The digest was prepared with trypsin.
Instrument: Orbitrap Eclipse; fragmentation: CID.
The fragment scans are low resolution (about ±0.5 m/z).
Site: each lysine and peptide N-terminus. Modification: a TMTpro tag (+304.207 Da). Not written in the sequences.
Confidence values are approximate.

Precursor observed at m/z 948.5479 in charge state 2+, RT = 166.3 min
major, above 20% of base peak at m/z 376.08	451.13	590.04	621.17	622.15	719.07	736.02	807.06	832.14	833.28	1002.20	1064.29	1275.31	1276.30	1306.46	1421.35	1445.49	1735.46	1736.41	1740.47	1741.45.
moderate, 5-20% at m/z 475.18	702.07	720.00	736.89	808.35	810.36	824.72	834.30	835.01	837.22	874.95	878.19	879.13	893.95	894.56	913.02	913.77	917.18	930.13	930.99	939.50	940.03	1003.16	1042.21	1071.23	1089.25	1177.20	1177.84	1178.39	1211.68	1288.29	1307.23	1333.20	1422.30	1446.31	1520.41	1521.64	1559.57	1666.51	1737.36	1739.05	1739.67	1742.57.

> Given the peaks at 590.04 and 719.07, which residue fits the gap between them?
Difference 129.03, in line with glutamate (E) (residue mass 129.04).

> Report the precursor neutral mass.
Result 1895.081 Da; calc: (m/z − 1.00728) × 2.

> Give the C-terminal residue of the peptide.
Lysine (K).

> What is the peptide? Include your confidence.
AVDELLGSADGLK (99%)

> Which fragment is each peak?
ion	m/z
b1	376.08
y1	451.13
b2	475.18
b3	590.04
y3	621.17
y3+i	622.15
b4	719.07
b4+i	720.00
y4	736.02
y4+i	736.89
y5	807.06
b5	832.14
b5+i	833.28
parent-18^2	939.50
parent-17^2	940.03
b7	1002.20
b7+i	1003.16
y8	1064.29
b8-18	1071.23
b8	1089.25
b10	1275.31
b10+i	1276.30
y10-18	1288.29
y10	1306.46
y11	1421.35
y11+i	1422.30
b12	1445.49
b12+i	1446.31
y12	1520.41